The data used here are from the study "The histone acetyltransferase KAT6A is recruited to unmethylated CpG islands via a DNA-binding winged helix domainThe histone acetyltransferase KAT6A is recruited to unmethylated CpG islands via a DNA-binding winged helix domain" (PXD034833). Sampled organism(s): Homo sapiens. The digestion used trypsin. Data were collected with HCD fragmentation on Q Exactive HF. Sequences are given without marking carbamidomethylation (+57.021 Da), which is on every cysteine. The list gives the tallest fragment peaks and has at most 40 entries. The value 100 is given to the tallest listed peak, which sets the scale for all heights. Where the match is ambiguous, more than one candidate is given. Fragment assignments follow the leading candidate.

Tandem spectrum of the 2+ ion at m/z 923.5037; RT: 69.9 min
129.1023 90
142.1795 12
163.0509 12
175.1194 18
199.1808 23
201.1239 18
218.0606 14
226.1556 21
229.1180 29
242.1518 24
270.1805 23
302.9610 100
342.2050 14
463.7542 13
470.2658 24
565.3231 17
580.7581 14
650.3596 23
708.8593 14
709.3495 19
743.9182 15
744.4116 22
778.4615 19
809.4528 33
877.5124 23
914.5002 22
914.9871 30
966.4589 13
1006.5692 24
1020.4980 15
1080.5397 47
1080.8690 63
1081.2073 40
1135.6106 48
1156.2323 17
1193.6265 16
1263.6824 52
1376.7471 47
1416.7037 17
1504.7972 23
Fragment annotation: 175.1194 (y1), 201.1239 (a2), 229.1180 (b2), 242.1518 (int. LQ), 342.2050 (b3), 470.2658 (b4), 565.3231 (b5-H2O), 650.3596 (y5), 743.9182 (y12-H2O(2+)), 778.4615 (y6), 809.4528 (y13(2+)), 877.5124 (y7), 914.5002 (prec-H2O(2+)), 914.9871 (prec-NH3(2+)), 1006.5692 (y8), 1135.6106 (y9), 1263.6824 (y10), 1376.7471 (y11), 1504.7972 (y12)
Best candidate: EVLQLQEEVKNFITR
Estimated probability: 99%
Modifications: none
Molecular formula: C82H136N22O26
Bond coverage: 10 of 14
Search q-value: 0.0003
From protein: Small ribosomal subunit protein mS26 (MRPS26, Q9BYN8)
Neutral mass: 1844.993 Da
Stretches of unproven order: E1-V2, N11-T14